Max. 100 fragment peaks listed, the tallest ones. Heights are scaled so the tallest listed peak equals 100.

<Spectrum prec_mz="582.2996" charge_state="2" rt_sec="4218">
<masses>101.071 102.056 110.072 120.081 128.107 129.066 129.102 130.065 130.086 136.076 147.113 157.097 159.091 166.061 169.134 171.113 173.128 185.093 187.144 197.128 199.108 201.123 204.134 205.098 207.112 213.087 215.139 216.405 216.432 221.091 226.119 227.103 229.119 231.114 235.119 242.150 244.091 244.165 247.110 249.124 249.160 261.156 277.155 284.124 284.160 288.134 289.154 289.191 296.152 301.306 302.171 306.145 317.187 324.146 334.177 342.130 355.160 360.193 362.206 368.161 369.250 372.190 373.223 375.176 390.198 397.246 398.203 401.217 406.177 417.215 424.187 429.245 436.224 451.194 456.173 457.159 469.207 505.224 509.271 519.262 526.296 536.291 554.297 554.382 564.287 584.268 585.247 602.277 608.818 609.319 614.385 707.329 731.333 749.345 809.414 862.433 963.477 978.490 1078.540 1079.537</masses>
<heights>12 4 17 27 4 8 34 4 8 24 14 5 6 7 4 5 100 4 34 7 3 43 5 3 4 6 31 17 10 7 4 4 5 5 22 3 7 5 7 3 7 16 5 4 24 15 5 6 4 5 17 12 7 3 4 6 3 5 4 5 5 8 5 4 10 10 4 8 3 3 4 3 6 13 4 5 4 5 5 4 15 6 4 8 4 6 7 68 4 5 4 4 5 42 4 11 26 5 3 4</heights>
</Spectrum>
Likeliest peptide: SITLFPDENK
Match confidence: 99%
PTMs: none | Calculated monoisotopic mass: 1162.5870 Da | Error: -2.0 ppm | Intensity explained: 57% | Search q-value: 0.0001 | Neutral mass: 1162.585 Da | Order not fixed by the main ion series: S1-I2
Marked peaks: 173.128: a2, 602.277: y5, 201.123: b2, 749.345: y6, 129.102: y1-H2O, 187.144: internal IT-CO, 215.139: internal IT, 120.081: imm F, 963.477: y8, 284.160: b3-H2O, 302.171: b3, 261.156: y2, 147.113: y1, 862.433: y7, 397.246: b4-H2O, 390.198: y3, 372.190: y3-H2O, 130.086: y1-NH3, 197.128: internal IT-H2O, 585.247: y5-NH3, 244.091: internal EN, 584.268: y5-H2O, 213.087: internal PD, 342.130: internal PDE, 731.333: y6-H2O, 505.224: y4, 102.056: imm E, 375.176: y6++, 185.093: internal PD-CO, 456.173: internal PDEN, 362.206: internal TLF

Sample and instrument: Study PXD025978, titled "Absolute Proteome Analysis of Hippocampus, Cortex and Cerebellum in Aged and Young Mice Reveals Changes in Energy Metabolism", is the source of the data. The sample is from Mus musculus. Conditions of this sample: strain: C57BL/10J; extract: SDS lysate, MED FASP LysC and trypsin digest. Enzyme used for proteolysis: trypsin. Spectra from Q Exactive HF, fragmentation method HCD.